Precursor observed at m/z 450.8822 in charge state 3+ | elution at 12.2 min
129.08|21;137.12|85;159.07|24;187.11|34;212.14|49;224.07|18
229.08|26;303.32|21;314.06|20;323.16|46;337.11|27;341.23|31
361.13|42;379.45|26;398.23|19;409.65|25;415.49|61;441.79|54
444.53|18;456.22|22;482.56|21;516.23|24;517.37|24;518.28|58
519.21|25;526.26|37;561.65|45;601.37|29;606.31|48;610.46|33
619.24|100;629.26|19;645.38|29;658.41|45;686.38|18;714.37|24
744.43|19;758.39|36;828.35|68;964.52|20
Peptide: IDASK[Label:13C(6)15N(2)]NEEDEGK[Label:13C(6)15N(2)]
Confidence in the match: secure, 99%
PTMs: a heavy SILAC label on K5 and a heavy SILAC label on K12
Mass error: -2.5 ppm
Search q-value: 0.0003
Protein: Isoform 2 of Heterogeneous nuclear ribonucleoprotein D0 (HNRNPD, Q14103-2)
Protein positions: 68-79
Species: Homo sapiens
Measured neutral mass: 1349.625 Da
Peak labels: 137.12 is y1-H2O | 212.14 is y2 | 229.08 is b2 | 341.23 is y3 | 456.22 is y4 | 482.56 is y8(2+) | 517.37 is y9-H2O(2+) | 526.26 is y9(2+) | 561.65 is y10(2+) | 619.24 is y11(2+) | 714.37 is y6 | 828.35 is y7 | 964.52 is y8

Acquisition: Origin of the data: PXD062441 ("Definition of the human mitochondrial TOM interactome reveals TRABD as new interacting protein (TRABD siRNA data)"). The sample was taken from Homo sapiens. Sample details: strain: HEK293 Flp-In T-REx; material: whole cell lysate; medium: SILAC DMEM high glucose with 10% dialyzed FBS; time: 72 h after siRNA transfection; silac mix: TRABD siRNA versus non-targeting siRNA. Protein cleavage by trypsin. Instrument and fragmentation method: Orbitrap Ascend, HCD. Fragment tolerance: 0.5 m/z.